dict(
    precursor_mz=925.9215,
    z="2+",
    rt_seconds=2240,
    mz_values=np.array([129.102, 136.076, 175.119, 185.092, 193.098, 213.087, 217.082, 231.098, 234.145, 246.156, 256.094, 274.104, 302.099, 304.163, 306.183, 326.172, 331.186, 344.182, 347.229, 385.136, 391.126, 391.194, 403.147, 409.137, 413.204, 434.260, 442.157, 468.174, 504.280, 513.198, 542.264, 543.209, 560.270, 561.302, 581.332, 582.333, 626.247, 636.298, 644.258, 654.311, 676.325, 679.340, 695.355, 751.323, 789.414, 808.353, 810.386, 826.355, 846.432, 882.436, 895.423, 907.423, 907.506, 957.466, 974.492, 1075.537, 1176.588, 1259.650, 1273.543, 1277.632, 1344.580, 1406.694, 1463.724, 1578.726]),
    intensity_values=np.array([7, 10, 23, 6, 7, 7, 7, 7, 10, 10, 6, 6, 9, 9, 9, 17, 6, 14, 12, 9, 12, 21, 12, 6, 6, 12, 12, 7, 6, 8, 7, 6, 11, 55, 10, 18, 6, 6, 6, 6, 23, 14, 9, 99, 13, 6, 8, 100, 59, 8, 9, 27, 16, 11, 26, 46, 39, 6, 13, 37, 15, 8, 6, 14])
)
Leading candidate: (+43.01)-AGTDGETTTQGLDGLSER (99%)
PTMs: carbamylation on the N-terminus
Elemental formula: C72H119N23O34
Theoretical neutral mass: 1849.8290 Da
Error: -0.3 ppm
Bond coverage: 14 of 17
Source protein: Fructose-bisphosphate aldolase C (ALDOC, P09972)
Residues: 117-134
Taxon: Homo sapiens
Order taken from the database: A1-T3, D4-G5
Peak annotations:
175.119: y1
256.094: internal GTD-H2O
274.104: internal GTD
302.099: internal DGE
304.163: y2
391.194: y3
403.147: internal TDGE
504.280: y4
561.302: y5
676.325: y6
789.414: y7
846.432: y8
957.466: y9-NH3
974.492: y9
1075.537: y10
1176.588: y11
1277.632: y12
1406.694: y13
1578.726: y15

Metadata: organism=Homo sapiens. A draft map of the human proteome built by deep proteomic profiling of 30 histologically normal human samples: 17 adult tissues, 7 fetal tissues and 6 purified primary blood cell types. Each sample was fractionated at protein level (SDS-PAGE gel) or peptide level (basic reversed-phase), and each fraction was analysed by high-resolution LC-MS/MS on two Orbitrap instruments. Experimental condition: clinical group: histologically normal; time: adult; material: monocytes; extract: basic reversed-phase peptide fractionation; method: basic reversed-phase fractionation, LTQ Orbitrap Elite; fraction: 12. MS/MS fragmentation: HCD.